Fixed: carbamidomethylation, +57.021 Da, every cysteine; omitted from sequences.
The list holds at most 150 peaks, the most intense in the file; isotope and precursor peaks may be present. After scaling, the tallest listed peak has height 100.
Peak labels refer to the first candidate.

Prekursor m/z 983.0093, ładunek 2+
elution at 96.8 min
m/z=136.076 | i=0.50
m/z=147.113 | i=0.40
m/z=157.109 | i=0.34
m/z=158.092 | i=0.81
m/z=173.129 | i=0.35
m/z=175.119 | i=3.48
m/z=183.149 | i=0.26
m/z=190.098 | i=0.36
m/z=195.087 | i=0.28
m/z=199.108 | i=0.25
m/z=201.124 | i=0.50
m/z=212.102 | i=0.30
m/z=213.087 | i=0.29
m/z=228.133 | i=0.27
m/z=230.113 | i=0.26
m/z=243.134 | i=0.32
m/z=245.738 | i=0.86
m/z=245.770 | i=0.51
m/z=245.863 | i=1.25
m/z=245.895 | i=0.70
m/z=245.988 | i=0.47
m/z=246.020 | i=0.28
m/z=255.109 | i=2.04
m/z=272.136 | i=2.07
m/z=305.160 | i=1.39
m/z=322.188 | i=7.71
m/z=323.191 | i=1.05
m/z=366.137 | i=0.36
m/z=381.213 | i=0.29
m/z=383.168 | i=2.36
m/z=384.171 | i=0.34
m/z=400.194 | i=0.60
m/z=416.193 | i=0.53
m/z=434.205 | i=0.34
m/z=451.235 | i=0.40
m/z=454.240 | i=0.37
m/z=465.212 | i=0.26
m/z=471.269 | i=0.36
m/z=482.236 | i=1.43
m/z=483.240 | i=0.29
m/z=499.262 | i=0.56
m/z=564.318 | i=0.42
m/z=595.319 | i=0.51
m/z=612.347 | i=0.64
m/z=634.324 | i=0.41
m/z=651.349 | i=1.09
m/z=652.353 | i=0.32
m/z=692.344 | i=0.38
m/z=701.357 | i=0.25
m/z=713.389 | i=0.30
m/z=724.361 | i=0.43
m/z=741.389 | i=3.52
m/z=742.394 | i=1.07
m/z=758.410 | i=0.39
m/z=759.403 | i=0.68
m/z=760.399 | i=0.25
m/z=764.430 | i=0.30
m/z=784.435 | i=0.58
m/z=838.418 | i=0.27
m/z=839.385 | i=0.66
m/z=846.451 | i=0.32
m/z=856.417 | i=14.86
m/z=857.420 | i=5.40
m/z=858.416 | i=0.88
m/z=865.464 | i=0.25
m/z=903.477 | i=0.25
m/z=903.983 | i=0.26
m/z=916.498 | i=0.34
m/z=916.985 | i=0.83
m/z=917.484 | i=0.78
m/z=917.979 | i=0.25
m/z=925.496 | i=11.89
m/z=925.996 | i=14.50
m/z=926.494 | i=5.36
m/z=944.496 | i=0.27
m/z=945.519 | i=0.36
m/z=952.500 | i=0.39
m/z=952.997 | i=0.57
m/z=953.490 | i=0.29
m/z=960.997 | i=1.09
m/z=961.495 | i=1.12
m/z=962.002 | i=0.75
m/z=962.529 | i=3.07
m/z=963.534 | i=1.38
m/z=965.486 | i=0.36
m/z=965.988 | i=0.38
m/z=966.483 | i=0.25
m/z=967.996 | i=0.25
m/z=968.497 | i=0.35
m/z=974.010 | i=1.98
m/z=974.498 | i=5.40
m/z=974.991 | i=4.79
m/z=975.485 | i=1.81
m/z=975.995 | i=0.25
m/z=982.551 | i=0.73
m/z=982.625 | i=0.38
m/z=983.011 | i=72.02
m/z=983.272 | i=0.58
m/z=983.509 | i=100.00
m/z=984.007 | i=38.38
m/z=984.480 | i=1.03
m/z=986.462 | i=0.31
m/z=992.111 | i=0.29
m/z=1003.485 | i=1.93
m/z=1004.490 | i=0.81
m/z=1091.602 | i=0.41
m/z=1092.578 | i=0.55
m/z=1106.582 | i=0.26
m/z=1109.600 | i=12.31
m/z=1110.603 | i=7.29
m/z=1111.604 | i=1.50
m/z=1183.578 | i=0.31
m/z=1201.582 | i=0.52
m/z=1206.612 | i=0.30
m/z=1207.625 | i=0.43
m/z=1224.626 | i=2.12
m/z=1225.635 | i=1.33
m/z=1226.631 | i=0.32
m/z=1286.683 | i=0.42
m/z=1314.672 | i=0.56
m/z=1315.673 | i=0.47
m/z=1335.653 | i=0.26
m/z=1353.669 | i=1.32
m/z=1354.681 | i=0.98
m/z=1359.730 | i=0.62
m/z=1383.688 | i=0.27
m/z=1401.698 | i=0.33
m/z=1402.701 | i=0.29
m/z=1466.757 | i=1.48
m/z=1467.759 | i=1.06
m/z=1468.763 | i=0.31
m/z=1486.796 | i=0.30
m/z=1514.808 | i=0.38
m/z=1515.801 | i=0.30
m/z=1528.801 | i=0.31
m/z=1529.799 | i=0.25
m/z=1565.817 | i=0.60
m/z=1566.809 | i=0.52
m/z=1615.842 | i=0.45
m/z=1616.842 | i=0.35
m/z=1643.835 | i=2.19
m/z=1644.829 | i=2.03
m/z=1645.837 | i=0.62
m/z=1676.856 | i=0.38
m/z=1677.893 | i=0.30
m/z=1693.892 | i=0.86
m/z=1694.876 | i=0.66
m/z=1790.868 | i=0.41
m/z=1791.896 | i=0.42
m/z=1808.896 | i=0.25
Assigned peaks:
y1 +R	175.119
y2 +F	322.188
y3 +E	451.235
y4 +L	564.318
y5 +S	651.349
y6 +I	764.430
y8 +PT	962.529
y9 +F	1109.600
y10 +D	1224.626
y11 +E	1353.669
y12 +L	1466.757
y13 +V	1565.817
y14 +Q	1693.892
y15(2+) +R	925.496
b2 +DR	272.136
b3 +Q	400.194
b4 +V	499.262
b5 +L	612.347
b6 +E	741.389
b7 +D	856.417
b8 +F	1003.485
b10 +PT	1201.582
b11 +I	1314.672
b12 +S	1401.698
b12(2+)	701.357
b14 +LE	1643.835
y1-H2O	157.109
y1-NH3	158.092
y2-NH3	305.160
y3-NH3	434.205
y5-NH3	634.324
y9-H2O	1091.602
y9-NH3	1092.578
y10-H2O	1206.612
y11-H2O	1335.653
y14-NH3	1676.856
y15-H2O(2+)	916.498
y15-NH3(2+)	916.985
b2-NH3	255.109
b3-NH3	383.168
b4-NH3	482.236
b5-NH3	595.319
b6-NH3	724.361
b7-NH3	839.385
b8-NH3	986.462
b10-H2O	1183.578
b12-H2O	1383.688
b12-H2O(2+)	692.344
a4	471.269
a8	975.485
a11	1286.683
a14	1615.842
parent-H2O(2+)	974.010
parent-NH3(2+)	974.498
parent(2+)	983.011
internal-IS-CO	173.129
internal-PT	199.108
internal-IS	201.124
internal-QV	228.133
internal-LE	243.134
y2 iso1	323.191
b3-NH3 iso1	384.171
b4-NH3 iso1	483.240
y5 iso1	652.353
b6 iso1	742.394
b7 iso1	857.420
b7 iso2	858.416
y15-NH3(2+) iso1	917.484
y15-NH3(2+) iso2	917.979
y15(2+) iso1	925.996
y15(2+) iso2	926.494
y8 iso1	963.534
parent(2+) iso1	983.509
parent(2+) iso2	984.007
b8 iso1	1004.490
y9 iso1	1110.603
y9 iso2	1111.604
y10-H2O iso1	1207.625
y10 iso1	1225.635
y10 iso2	1226.631
b11 iso1	1315.673
y11 iso1	1354.681
b12 iso1	1402.701
y12 iso1	1467.759
y12 iso2	1468.763
y13 iso1	1566.809
a14 iso1	1616.842
b14 iso1	1644.829
b14 iso2	1645.837
Proposed sequence: DRQVLEDFPTISLEFR (very high)
Formula: C88H137N23O28
Calculated mass: 1964.0003 Da
Matched intensity: 92%
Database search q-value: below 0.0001
Protein: Squalene synthase (FDFT1, P37268)
Observed mass: 1964.004 Da

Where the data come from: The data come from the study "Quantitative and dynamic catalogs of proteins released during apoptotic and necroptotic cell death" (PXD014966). Organism(s): Homo sapiens. Sample conditions: time: 7 h; method: label-free. The sample was digested using trypsin. Acquired with HCD fragmentation.